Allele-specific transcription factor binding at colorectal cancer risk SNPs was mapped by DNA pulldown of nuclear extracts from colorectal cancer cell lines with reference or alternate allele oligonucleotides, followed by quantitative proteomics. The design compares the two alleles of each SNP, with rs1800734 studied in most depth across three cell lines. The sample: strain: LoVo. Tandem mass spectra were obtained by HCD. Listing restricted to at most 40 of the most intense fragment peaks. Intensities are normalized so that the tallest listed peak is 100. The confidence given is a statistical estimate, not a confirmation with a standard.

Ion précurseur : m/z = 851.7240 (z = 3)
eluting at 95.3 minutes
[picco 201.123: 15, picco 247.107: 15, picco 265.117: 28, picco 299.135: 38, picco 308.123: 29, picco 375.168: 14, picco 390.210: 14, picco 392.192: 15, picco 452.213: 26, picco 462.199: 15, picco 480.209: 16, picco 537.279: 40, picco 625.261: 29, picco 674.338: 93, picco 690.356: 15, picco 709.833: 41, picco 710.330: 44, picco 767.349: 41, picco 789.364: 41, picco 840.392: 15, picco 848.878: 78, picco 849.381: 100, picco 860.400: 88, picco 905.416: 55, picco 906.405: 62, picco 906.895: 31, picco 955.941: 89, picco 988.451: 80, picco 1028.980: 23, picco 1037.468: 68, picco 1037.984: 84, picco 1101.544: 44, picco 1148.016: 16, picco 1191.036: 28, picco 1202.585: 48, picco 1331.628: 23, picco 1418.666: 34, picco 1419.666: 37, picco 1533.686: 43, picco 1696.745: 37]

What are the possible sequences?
{"TASGYYTIYDSETLQADHFNTR": 0.99}

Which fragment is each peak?
247.107 → internal-YT-18
265.117 → internal-YT
299.135 → b(4)-18
308.123 → internal-SGY
390.210 → y(3)
452.213 → a(5)
462.199 → b(5)-18
480.209 → b(5)
537.279 → y(4)
625.261 → b(6)-18
674.338 → y(5)
709.833 → y(12)(2+)
710.330 → y(12)(2+)+i
767.349 → y(13)(2+)
789.364 → y(6)
848.878 → y(14)(2+)
849.381 → y(14)(2+)+i
860.400 → y(7)
905.416 → y(15)(2+)
955.941 → y(16)(2+)
988.451 → y(8)
1028.980 → y(17)-17(2+)
1037.468 → y(17)(2+)
1101.544 → y(9)
1191.036 → y(20)(2+)
1202.585 → y(10)
1331.628 → y(11)
1418.666 → y(12)
1419.666 → y(12)+i
1533.686 → y(13)
1696.745 → y(14)

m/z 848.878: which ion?
m/z: 848.878 | Ion: y(14)(2+) | Description: the last 14 residues (YDSETLQADHFNTR), charge 2+